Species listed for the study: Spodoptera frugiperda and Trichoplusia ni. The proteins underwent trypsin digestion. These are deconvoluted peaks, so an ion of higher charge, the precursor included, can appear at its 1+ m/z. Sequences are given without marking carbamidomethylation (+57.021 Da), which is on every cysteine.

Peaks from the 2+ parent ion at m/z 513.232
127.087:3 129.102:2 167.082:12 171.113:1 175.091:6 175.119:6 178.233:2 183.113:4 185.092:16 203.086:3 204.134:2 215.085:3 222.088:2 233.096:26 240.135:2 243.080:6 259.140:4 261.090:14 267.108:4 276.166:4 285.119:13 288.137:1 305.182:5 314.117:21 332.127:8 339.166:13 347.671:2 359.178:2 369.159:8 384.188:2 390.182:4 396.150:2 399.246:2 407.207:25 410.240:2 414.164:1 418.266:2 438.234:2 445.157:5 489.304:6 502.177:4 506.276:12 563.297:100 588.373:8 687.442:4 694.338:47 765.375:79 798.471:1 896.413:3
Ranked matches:
  EMAMGVMTR 99%
Modifications: none
Explained intensity: 75%
Fragment assignments:
175.091: int(MA-CO)
175.119: y(1)
203.086: int(MA)
233.096: a(2)
243.080: b(2)-H2O
259.140: y(2)-NH3
261.090: b(2)
276.166: y(2)
288.137: int(MGV)
314.117: b(3)-H2O
332.127: b(3)
347.671: y(6)++
390.182: y(3)-NH3
407.207: y(3)
445.157: b(4)-H2O
502.177: b(5)-H2O
506.276: y(4)
563.297: y(5)
694.338: y(6)
765.375: y(7)
896.413: y(8)